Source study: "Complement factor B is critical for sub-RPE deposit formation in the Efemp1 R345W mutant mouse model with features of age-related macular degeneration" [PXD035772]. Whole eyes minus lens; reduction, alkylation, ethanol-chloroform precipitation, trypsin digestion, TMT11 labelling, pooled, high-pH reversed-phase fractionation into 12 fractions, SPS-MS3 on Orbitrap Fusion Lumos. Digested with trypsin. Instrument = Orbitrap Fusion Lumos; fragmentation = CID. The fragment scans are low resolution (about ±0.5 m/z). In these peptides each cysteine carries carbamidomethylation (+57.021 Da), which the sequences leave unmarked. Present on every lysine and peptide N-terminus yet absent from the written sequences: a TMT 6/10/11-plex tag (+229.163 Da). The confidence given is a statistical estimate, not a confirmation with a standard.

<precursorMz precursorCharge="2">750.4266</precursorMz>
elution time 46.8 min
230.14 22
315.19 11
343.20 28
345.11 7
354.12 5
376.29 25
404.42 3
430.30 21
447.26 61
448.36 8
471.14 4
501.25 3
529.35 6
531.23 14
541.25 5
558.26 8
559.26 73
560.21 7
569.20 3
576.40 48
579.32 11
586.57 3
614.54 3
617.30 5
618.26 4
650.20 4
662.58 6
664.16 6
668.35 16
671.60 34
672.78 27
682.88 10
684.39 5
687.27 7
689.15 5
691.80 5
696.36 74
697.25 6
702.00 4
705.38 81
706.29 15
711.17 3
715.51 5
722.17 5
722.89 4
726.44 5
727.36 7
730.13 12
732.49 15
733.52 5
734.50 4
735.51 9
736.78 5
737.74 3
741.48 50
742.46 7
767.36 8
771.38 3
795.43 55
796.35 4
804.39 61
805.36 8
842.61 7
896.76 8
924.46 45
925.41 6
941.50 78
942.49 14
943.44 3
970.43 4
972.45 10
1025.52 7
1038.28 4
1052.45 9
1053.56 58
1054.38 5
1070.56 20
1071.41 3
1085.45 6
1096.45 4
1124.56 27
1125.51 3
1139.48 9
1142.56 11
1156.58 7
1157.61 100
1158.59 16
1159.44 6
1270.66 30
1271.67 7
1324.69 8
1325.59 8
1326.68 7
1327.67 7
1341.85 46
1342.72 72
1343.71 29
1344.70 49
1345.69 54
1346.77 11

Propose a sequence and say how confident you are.
ISEHVEEAK
Assignment confidence: confident, 99%

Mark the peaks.
a1 315.19, b1 343.20, y1 376.29, b2 430.30, y2 447.26, y2 isotope 448.36, a3 531.23, b3-H2O 541.25, y3-H2O 558.26, b3 559.26, b3 isotope 560.21, y3 576.40, y8++ 579.32, a4 668.35, y4-H2O 687.27, b4 696.36, b4 isotope 697.25, y4 705.38, y4 isotope 706.29, precursor-H2O++ 741.48, b5 795.43, b5 isotope 796.35, y5 804.39, y5 isotope 805.36, b6 924.46, b6 isotope 925.41, y6 941.50, y6 isotope 942.49, a7 1025.52, y7-H2O 1052.45, b7 1053.56, b7 isotope 1054.38, y7 1070.56, y7 isotope 1071.41, b8 1124.56, b8 isotope 1125.51, y8-H2O 1139.48, y8 1157.61, y8 isotope 1158.59

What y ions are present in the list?
y1, y2, y3, y4, y5, y6, y7 and y8.

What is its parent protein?
Syntaxin-3 (Stx3, Q64704), residues 49 to 57.

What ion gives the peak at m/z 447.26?
Identity of m/z 447.26: y2 - the last 2 residues (AK), charge 1+.